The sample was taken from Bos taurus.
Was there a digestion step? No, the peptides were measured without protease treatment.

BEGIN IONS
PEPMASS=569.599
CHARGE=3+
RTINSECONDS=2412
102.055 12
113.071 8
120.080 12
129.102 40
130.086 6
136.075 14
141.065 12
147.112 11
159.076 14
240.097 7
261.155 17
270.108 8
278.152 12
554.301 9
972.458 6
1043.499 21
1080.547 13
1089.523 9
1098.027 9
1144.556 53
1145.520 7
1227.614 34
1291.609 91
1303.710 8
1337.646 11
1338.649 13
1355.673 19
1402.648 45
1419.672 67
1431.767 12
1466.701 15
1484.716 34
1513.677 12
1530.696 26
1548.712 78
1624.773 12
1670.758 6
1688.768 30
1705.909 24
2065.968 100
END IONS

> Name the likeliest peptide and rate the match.
GTEQFTAM(ox)RDLYMK [very high]

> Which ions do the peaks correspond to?
m/z 102.055: imm. E
m/z 120.080: imm. F
m/z 129.102: y1-H2O+
m/z 130.086: y1-NH3+
m/z 136.075: imm. Y
m/z 141.065: b2-H2O+
m/z 147.112: y1+
m/z 159.076: b2+
m/z 270.108: b3-H2O+
m/z 278.152: y2+
m/z 554.301: y4+
m/z 972.458: y7+
m/z 1043.499: y8+
m/z 1080.547: y9-CH4SO+
m/z 1227.614: y10-CH4SO+
m/z 1291.609: y10+
m/z 1355.673: y11-CH4SO+
m/z 1402.648: y11-NH3+
m/z 1419.672: y11+
m/z 1484.716: y12-CH4SO+
m/z 1530.696: y12-H2O+
m/z 1548.712: y12+

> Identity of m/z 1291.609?
The peak at m/z 1291.609 belongs to y10+, i.e. the last 10 residues (FTAMRDLYMK), charge 1+.

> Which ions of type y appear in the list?
y1, y2, y4, y7, y8, y10, y11 and y12.